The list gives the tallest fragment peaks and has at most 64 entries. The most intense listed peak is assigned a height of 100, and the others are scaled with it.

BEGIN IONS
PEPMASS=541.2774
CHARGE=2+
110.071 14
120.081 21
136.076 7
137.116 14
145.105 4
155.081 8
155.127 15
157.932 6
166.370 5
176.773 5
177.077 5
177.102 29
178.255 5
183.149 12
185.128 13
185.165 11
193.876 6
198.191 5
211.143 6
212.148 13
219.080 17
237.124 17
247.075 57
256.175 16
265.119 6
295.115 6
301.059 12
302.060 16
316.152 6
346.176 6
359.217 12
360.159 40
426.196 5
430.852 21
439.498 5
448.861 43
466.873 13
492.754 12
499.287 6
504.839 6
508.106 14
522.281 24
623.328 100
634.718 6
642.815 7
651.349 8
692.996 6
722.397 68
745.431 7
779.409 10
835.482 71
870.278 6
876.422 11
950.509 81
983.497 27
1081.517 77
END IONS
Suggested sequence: MDLVTYFGK[Label:13C(6)15N(2)], probability 99%
Modifications: a heavy SILAC label on K9; Formula: C44[13C]6H76N8[15N]2O14S; Monoisotopic mass: 1080.5405 Da; Matched intensity: 54%; Cleavages seen: 8 of 8; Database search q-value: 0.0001; Species: Homo sapiens; Observed mass: 1080.540 Da; Order taken from the database: none
Assigned peaks: 120.081: F immonium; 136.076: Y immonium; 137.116: y1-H2O+; 155.127: y1+; 212.148: y2+; 219.080: a2+; 237.124: int TY-CO; 247.075: b2+; 265.119: int TY; 359.217: y3+; 360.159: b3+; 522.281: y4+; 623.328: y5+; 722.397: y6+; 835.482: y7+; 950.509: y8+

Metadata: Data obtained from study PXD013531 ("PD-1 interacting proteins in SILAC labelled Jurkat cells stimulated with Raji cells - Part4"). Sample: Homo sapiens. Sample details: strain: Jurkat T cells with heavy-labelled Raji B cells; material: PD-1-OST affinity-purified complexes from cell lysate; extract: Strep-Tactin affinity purification. The proteins had been digested by trypsin. What were the spectra measured on? Orbitrap Fusion Lumos. Processing: isotope clusters collapsed and converted to charge 1; other peaks left as measured.